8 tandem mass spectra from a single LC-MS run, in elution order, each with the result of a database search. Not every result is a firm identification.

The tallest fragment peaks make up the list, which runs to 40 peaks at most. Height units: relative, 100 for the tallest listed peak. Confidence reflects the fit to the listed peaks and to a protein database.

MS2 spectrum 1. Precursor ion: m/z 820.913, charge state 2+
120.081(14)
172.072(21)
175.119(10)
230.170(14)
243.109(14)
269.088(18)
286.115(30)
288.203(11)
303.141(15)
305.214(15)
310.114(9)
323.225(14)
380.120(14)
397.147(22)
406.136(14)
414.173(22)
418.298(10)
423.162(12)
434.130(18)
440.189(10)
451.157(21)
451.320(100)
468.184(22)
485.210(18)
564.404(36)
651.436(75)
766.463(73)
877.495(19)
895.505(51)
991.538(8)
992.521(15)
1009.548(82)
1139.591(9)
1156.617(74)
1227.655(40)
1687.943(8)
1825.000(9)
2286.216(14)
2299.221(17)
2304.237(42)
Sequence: NGNQAFNEDSLK(tmtpro) [firm]
Modifications: a TMTpro tag on K12
Neutral mass: 1639.811 Da
Stretches of unproven order: N1-G2
Peak labels: F immonium (120.081), b2 (172.072), int NQ (243.109), b3-NH3 (269.088), b3 (286.115), cleaved tag (305.214), b4-NH3 (397.147), b4 (414.173), y1 (451.320), b5-NH3 (468.184), b5 (485.210), y2 (564.404), y3 (651.436), y4 (766.463), y5-H2O (877.495), y5 (895.505), y6-H2O (991.538), y6-NH3 (992.521), y6 (1009.548), y7-NH3 (1139.591), y7 (1156.617), y8 (1227.655)

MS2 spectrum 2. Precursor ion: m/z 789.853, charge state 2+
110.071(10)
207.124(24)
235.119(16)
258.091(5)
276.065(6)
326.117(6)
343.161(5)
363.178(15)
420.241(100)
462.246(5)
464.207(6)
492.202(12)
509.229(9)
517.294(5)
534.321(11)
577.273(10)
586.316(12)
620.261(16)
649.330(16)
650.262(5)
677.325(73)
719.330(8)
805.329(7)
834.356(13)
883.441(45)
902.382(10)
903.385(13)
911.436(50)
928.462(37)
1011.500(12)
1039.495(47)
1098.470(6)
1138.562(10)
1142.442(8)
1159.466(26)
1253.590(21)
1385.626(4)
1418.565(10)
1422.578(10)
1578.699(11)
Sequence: (tmtpro)-DPC(cam)PHQVDC(cam)F [firm]
Modifications: a TMTpro tag on the N-terminus, carbamidomethylation on C3 and carbamidomethylation on C9
Neutral mass: 1577.691 Da
Stretches of unproven order: C9-F10
Peak labels: H immonium (110.071), int PH-CO (207.124), int PH (235.119), int PC(cam) (258.091), int DC(cam) (276.065), y2 (326.117), int QVD (343.161), int PHQ (363.178), b1 (420.241), int PHQV (462.246), int PC(cam)PH (492.202), b2 (517.294), int PHQVD (577.273), int PC(cam)PHQ (620.261), a3 (649.330), y5-H2O (650.262), b3 (677.325), int PC(cam)PHQV (719.330), y6 (805.329), a5 (883.441), y7 (902.382), b5 (911.436), a6 (1011.500), b6 (1039.495), b7 (1138.562), y9-NH3 (1142.442), y9 (1159.466), b8 (1253.590), p (1578.699)

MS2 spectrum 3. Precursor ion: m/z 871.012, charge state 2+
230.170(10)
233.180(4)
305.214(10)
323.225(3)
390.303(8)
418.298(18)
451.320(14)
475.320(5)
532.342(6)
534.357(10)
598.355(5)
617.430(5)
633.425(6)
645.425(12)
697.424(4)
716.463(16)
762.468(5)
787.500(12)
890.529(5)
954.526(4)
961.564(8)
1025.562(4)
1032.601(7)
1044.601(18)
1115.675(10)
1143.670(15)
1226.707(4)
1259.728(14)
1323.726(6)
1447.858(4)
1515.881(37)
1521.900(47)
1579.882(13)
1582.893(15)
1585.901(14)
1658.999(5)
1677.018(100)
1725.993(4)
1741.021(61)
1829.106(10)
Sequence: (tmtpro)-IGGLAAQEVM(ox)K(tmtpro) [firm]
Modifications: a TMTpro tag on the N-terminus, oxidation on M10 and a TMTpro tag on K11
Neutral mass: 1740.009 Da
Stretches of unproven order: Q7-E8
Peak labels: cleaved tag (305.214), a1 (390.303), b1 (418.298), y1 (451.320), b2 (475.320), b3 (532.342), y2-CH4SO (534.357), y2 (598.355), a4 (617.430), y3-CH4SO (633.425), b4 (645.425), y3 (697.424), b5 (716.463), y4-CH4SO (762.468), b6 (787.500), y5-CH4SO (890.529), y5 (954.526), y6-CH4SO (961.564), y6 (1025.562), y7-CH4SO (1032.601), b8 (1044.601), a9 (1115.675), b9 (1143.670), b10-CH4SO (1226.707), y10-CH4SO (1259.728), y10 (1323.726), p (1741.021)

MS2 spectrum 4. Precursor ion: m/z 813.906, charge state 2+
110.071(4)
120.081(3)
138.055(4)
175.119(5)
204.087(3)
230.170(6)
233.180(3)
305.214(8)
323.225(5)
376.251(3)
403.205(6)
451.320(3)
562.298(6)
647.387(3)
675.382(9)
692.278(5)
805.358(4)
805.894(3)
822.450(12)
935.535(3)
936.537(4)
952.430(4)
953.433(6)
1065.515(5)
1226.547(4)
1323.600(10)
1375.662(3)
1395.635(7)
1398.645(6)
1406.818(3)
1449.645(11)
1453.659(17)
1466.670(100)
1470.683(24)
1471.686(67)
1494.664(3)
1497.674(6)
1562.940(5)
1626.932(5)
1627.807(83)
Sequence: (tmtpro)-PC(cam)IFIC(cam)ENNR [good]
Modifications: a TMTpro tag on the N-terminus, carbamidomethylation on C2 and carbamidomethylation on C6
Neutral mass: 1625.797 Da
Stretches of unproven order: P1-C2, C6-E7
Peak labels: F immonium (120.081), y1 (175.119), cleaved tag (305.214), y3 (403.205), b2 (562.298), a3 (647.387), b3 (675.382), y5 (692.278), y6 (805.358), b4 (822.450), b5 (935.535), b5 13C (936.537), y7 (952.430), y8 (1065.515)

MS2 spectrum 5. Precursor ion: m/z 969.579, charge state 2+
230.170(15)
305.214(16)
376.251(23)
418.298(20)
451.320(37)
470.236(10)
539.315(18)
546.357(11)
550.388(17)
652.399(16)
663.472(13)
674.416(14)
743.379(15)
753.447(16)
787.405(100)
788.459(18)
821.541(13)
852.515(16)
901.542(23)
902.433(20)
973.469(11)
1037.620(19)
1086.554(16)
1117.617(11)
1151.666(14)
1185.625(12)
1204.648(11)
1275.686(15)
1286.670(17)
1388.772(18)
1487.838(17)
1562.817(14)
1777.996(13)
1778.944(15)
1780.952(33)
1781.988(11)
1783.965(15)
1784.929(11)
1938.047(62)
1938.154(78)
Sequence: (tmtpro)-LGAQNLSESALVK(tmtpro) [firm]
Modifications: a TMTpro tag on the N-terminus and a TMTpro tag on K13
Neutral mass: 1937.143 Da
Stretches of unproven order: G2-A3, S7-E8
Peak labels: cleaved tag (305.214), b1 (418.298), y1 (451.320), b3 (546.357), y2 (550.388), y3 (663.472), b4 (674.416), b5 (788.459), y5 (821.541), b6 (901.542), y7 (1037.620), b8 (1117.617), b9 (1204.648), b10 (1275.686), b11 (1388.772), b12 (1487.838), p (1938.154)

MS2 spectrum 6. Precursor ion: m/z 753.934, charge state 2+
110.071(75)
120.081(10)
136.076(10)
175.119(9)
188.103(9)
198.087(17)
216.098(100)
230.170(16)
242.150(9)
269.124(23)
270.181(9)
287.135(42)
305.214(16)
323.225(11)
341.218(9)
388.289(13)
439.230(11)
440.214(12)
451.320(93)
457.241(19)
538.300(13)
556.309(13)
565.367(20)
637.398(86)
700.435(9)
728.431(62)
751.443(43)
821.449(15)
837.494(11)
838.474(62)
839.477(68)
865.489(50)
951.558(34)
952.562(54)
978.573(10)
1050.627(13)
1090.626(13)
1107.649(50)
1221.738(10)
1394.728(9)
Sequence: NTALGVISNWK(tmtpro) [firm]
Modifications: a TMTpro tag on K11
Neutral mass: 1505.853 Da
Stretches of unproven order: N1-T2
Peak labels: a2 (188.103), b2-H2O (198.087), b2 (216.098), int ALG (242.150), b3-H2O (269.124), int LGV (270.181), b3 (287.135), cleaved tag (305.214), int ALGV (341.218), b5-H2O (439.230), b5-NH3 (440.214), y1 (451.320), b5 (457.241), b6-H2O (538.300), b6 (556.309), y2 (637.398), y3 (751.443), y4-NH3 (821.449), y4 (838.474), y5 (951.558), y6 (1050.627), y7-NH3 (1090.626), y7 (1107.649)

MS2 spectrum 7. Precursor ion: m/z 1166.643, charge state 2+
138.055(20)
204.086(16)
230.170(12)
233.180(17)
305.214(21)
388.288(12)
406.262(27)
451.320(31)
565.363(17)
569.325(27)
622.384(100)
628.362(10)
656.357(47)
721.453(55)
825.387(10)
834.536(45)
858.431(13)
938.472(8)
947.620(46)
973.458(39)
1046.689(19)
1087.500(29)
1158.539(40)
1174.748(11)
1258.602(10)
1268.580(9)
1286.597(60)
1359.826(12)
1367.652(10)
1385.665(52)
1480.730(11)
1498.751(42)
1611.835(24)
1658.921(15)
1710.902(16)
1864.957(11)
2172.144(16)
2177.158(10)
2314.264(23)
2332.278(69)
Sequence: (tmtpro)-TYSW(ox)DNAQVLLVGNK(tmtpro) [tentative]; else (tmtpro)-TYSW(ox)DNAQVILVGNK(tmtpro) [speculative]
The sequence fits with Ile and with Leu.
Neutral mass: 2331.271 Da
Peak labels, taking the likeliest candidate: cleaved tag (305.214), b1 (406.262), y1 (451.320), y2 (565.363), b2 (569.325), y3 (622.384), a3 (628.362), b3 (656.357), y4 (721.453), y5 (834.536), b4 (858.431), y6 (947.620), b5 (973.458), y7 (1046.689), b6 (1087.500), b7 (1158.539), y8 (1174.748), a8 (1258.602), b8-H2O (1268.580), b8 (1286.597), y10 (1359.826), b9-H2O (1367.652), b9 (1385.665), b10-H2O (1480.730), b10 (1498.751), b11 (1611.835), y12-H2O (1658.921), b12 (1710.902), p (2332.278)

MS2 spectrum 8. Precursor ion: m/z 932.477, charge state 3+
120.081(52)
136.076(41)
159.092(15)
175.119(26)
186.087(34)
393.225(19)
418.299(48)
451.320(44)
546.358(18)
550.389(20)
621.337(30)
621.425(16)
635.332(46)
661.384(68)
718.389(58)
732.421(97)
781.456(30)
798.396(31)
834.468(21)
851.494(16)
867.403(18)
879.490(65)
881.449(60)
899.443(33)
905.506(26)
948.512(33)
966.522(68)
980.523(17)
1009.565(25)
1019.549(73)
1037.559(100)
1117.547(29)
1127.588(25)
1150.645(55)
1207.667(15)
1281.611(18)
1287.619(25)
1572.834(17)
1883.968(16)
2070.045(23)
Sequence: (tmtpro)-LW(ox)VDAC(cam)SEMFGGLDIC(cam)AVK(tmtpro) [tentative]; else (tmtpro)-LWVDSC(cam)SEMFGGLDIC(cam)AVK(tmtpro) [speculative]
Different peptides fit this precursor.
Neutral mass: 2794.409 Da
Peak labels, taking the likeliest candidate: F immonium (120.081), W immonium (159.092), b1 (418.299), y1 (451.320), y2 (550.389), y3 (621.425), y4 (781.456), b4 (834.468), b5 (905.506), y6 (1009.565), b8 (1281.611)

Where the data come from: Sample organism: Rattus norvegicus. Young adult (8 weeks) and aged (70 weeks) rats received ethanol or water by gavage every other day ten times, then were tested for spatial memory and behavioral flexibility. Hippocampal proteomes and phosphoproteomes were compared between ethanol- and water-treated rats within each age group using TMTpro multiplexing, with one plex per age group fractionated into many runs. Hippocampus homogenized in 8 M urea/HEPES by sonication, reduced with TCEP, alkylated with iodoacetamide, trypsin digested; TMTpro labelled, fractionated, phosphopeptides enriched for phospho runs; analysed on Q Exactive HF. Sample details: material: hippocampus; time: young adult (8 weeks old at start); tmt mix: ethanol gavage and water gavage rats; fraction: 8. Protein digestion was performed with trypsin. MS/MS acquired on Q Exactive HF.